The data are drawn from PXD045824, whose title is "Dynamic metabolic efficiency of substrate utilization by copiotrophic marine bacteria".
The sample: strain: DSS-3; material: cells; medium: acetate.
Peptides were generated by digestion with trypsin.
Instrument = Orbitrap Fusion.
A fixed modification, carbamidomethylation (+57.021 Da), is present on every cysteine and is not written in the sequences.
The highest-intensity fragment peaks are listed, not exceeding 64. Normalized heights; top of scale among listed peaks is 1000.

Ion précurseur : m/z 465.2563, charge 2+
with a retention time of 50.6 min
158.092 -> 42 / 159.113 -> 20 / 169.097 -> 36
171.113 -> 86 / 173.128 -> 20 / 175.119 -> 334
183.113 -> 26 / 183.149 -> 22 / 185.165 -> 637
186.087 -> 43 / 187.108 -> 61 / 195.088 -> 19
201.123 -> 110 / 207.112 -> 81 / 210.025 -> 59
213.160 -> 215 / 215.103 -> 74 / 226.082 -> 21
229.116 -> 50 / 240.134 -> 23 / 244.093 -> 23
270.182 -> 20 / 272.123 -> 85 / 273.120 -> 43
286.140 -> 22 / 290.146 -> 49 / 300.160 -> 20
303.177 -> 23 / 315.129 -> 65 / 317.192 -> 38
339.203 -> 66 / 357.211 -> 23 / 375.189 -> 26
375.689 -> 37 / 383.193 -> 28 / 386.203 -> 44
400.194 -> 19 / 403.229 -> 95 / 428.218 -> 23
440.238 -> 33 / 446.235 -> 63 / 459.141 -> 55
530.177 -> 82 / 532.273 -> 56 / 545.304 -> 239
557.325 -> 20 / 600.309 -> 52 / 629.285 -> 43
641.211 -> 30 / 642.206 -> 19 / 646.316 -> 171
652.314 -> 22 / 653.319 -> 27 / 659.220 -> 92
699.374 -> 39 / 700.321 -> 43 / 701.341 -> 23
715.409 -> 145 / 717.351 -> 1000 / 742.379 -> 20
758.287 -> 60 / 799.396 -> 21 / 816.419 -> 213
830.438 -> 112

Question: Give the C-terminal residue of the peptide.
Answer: R (arginine).

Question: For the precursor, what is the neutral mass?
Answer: Result 928.498 Da; calc: (m/z − 1.00728) × 2.

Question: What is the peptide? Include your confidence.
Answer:
* VDGIVEAAR (very strong)

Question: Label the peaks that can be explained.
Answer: y1 175.119; y5 545.304; y7 715.409; y8 830.438; b3 272.123; b2 215.103; y4 446.235; a2 187.108; y1-17 158.092; y3 317.192; internal DGI 286.140; internal GIV 270.182
Likely co-fragmented peptide: IVANELDR (2+), giving b2 213.160; y2 290.146; y3 403.229; y4 532.273; y5 646.316; y6 717.351; y7 816.419